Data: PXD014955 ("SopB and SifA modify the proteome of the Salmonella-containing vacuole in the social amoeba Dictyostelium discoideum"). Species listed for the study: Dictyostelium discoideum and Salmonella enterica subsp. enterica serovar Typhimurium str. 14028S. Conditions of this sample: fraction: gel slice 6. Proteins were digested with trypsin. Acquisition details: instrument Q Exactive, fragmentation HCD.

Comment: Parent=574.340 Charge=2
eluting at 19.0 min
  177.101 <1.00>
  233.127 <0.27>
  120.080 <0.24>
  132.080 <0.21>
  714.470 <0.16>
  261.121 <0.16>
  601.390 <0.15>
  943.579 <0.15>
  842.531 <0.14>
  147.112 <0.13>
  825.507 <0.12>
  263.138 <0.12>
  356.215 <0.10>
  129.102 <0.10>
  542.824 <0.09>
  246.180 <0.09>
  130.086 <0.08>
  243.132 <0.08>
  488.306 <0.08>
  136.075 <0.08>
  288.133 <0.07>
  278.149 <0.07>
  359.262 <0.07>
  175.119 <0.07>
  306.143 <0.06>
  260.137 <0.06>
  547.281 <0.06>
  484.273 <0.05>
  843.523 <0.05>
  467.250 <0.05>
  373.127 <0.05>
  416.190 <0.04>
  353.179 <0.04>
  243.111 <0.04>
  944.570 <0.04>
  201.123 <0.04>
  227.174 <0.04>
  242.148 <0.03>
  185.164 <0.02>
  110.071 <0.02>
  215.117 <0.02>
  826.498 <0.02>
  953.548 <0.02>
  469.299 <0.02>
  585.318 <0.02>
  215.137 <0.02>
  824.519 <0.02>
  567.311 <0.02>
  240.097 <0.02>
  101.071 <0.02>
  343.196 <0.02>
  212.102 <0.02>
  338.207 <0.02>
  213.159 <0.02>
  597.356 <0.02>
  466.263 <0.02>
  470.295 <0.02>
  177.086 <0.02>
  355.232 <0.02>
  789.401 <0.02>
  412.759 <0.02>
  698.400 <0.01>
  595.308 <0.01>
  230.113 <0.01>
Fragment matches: immonium Q = 101.071 | immonium F = 120.080 | y_1-H2O = 129.102 | y_1-NH3 = 130.086 | y_1 = 147.112 | a_1 = 177.101 | internal IV-CO = 185.164 | internal TQ-H2O = 212.102 | internal IV = 213.159 | internal LE-CO = 215.137 | internal LL = 227.174 | internal TQ = 230.113 | internal QL = 242.148 | internal LE = 243.132 | y_2 = 246.180 | a_2 = 278.149 | b_2-H2O = 288.133 | b_2 = 306.143 | internal LLE-H2O = 338.207 | internal TQL = 343.196 | internal QLL = 355.232 | internal LLE = 356.215 | y_3 = 359.262 | y_7-H2O(2+) = 412.759 | b_3-H2O = 416.190 | internal LLEI = 469.299 | y_4-H2O = 470.295 | internal QLLE = 484.273 | y_4 = 488.306 | b_4 = 547.281 | y_5 = 601.390 | y_6 = 714.470 | b_6 = 789.401 | y_7-H2O = 824.519 | y_7-NH3 = 825.507 | y_7 = 842.531 | y_8 = 943.579
Best hit: [Carbamidomethyl]-FTQLLEIVK
Conf.: highly likely
Next best: none in contention
Chemical formula: C54H90N12O15 | Calculated monoisotopic mass: 1146.6649 Da | Matched intensity: 68% | Backbone bonds with an ion: 8 of 8 | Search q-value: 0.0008 | Protein: Probable cycloartenol-C-24-methyltransferase 1 (smt1, Q54I98)